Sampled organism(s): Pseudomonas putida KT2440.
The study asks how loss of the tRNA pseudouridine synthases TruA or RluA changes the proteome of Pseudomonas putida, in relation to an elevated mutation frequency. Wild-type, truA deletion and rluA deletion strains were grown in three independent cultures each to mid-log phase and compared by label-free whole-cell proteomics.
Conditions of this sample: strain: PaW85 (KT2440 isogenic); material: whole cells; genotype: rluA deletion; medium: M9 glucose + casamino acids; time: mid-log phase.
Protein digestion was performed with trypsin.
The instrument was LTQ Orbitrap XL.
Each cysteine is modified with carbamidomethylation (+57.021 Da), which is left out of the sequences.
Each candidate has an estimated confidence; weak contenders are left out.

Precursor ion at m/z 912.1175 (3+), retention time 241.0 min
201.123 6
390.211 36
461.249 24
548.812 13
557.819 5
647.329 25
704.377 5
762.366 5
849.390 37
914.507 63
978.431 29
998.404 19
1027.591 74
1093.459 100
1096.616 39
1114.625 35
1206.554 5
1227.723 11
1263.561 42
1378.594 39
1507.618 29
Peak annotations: {"y(3)": 390.211, "y(4)": 461.249, "y(5)": 647.329, "y(6)": 762.366, "y(7)": 849.390, "y(8)": 978.431, "y(9)": 1093.459, "y(10)": 1206.554, "y(11)": 1263.561, "y(12)": 1378.594, "y(13)": 1507.618, "b(6)": 704.377, "b(8)": 914.507, "b(9)": 1027.591, "b(10)": 1114.625, "b(10)++": 557.819, "b(11)": 1227.723, "b(10)-H2O": 1096.616, "b(10)-H2O++": 548.812, "internal IS": 201.123}
Call: GLTERFPIISIEDGLDESDWAGWK - firm, 99%
Mods: none; Molecular formula: C124H184N30O40; Precursor error: +0.8 ppm; Explained intensity: 97%; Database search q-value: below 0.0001; Species: Pseudomonas putida; Observed mass: 2733.331 Da